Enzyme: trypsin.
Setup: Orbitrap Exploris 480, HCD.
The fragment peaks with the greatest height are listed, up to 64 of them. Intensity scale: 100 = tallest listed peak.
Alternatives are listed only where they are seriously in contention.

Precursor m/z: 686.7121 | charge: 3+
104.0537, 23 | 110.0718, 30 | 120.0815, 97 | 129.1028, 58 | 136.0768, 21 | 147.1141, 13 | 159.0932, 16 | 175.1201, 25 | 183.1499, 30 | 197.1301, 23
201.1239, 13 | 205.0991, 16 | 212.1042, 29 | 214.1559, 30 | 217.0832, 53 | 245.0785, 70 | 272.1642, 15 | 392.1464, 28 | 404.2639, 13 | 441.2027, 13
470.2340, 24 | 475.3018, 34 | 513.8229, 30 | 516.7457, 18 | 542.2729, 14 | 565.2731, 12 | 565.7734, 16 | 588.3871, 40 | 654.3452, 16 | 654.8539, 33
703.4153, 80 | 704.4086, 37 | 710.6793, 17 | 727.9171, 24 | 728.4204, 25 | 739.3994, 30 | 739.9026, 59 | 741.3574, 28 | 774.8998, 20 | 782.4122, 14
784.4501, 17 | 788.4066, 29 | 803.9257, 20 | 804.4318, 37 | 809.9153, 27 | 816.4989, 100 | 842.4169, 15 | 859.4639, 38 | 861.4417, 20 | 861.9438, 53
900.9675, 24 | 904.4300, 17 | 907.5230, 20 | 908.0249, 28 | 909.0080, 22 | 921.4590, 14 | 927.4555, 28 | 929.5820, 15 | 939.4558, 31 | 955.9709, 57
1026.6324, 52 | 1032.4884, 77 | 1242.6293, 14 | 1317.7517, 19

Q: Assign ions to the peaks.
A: 110.0718: H immonium; 120.0815: F immonium; 136.0768: Y immonium; 175.1201: y1; 217.0832: a2; 245.0785: b2; 392.1464: b3; 404.2639: y3; 475.3018: y4; 513.8229: y9^2; 516.7457: b8^2; 542.2729: int(LHYQ); 565.2731: b9^2; 565.7734: b9^2 isotope; 588.3871: y5; 703.4153: y6; 727.9171: y12^2; 728.4204: y12^2 isotope; 741.3574: b6; 784.4501: y13^2; 816.4989: y7; 904.4300: b7; 907.5230: y15^2; 908.0249: y15^2 isotope; 929.5820: y8; 1026.6324: y9; 1032.4884: b8; 1242.6293: b10; 1317.7517: y11

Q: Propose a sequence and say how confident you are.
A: DEFVLHYQPILDLATKR [99%]

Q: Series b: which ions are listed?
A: b2, b3, b6, b7, b8, b9 and b10.

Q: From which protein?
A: Two-component system response regulator (C3Y92_00655, A0A4P6HFV8, Solidesulfovibrio carbinolicus), residues 467 to 483.

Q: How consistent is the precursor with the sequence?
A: m/z calculated: 686.7055. Resulting error: +9.7 ppm.

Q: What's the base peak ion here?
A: m/z 816.4989 represents y7, namely the last 7 residues (LDLATKR), charge 1+.